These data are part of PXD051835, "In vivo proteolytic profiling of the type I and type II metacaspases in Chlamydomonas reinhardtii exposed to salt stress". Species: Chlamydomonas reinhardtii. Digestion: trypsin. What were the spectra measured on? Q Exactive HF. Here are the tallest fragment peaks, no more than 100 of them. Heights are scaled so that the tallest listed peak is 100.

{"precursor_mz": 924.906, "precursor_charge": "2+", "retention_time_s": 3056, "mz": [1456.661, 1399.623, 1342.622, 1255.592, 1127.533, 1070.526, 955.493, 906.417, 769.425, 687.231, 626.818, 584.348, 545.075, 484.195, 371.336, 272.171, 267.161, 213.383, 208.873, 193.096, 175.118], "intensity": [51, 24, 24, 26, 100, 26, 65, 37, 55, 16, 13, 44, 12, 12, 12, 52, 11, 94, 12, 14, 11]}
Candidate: GDGYGGSQGDGEGQGGK(+70.04)PR
Estimated probability: 90%
Mods: butyrylation on K17 | Share of listed intensity explained: 64% | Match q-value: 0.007 | Taxon: Chlamydomonas reinhardtii | Neutral mass: 1847.797 Da | Residues whose order the peaks leave open: G1-Y4, G11-E12, G13-Q14, G15-K17
Ions assigned:
ion	m/z
y(1)	175.118
y(2)	272.171
y(5)	584.348
y(7)	769.425
y(9)	955.493
y(10)	1070.526
y(11)	1127.533
y(12)	1255.592
y(13)	1342.622
y(15)	1456.661